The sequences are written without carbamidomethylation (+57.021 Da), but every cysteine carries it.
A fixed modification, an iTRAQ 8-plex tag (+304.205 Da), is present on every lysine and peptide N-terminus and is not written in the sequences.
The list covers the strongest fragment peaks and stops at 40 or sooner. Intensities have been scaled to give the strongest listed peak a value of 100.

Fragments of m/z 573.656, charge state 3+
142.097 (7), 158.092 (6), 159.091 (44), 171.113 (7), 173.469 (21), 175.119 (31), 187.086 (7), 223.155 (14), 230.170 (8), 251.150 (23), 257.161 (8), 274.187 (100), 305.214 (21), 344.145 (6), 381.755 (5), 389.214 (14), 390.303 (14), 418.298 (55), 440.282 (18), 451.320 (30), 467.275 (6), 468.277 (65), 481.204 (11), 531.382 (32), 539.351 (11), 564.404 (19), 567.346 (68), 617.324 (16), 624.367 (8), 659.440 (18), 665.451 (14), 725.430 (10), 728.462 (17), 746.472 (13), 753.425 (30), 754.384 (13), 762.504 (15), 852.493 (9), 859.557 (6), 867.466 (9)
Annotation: 175.119 y1; 274.187 y2; 389.214 y3; 617.324 y5; 754.384 y6; 867.466 y7; 468.277 b1; 567.346 b2; 753.425 b3; 852.493 b4; 158.092 y1-NH3; 257.161 y2-NH3; 440.282 a1; 539.351 a2; 725.430 a3; 223.155 int. LH-CO; 251.150 int. LH; 344.145 int. LDD; 481.204 int. HLDD; 159.091 imm. W; 305.214 tag ion
Matches:
* YVWVLHLDDVR, probability 99%
Mods: only the fixed ones
Formula: C74[13C]7H123N20[15N]O20
Calculated mass: 1717.9458 Da
Explained intensity: 64%
Observed mass: 1717.946 Da

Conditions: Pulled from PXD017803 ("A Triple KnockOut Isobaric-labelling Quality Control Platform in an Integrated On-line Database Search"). organism=Saccharomyces cerevisiae. Digestion protease: trypsin. Fragmentation used: HCD.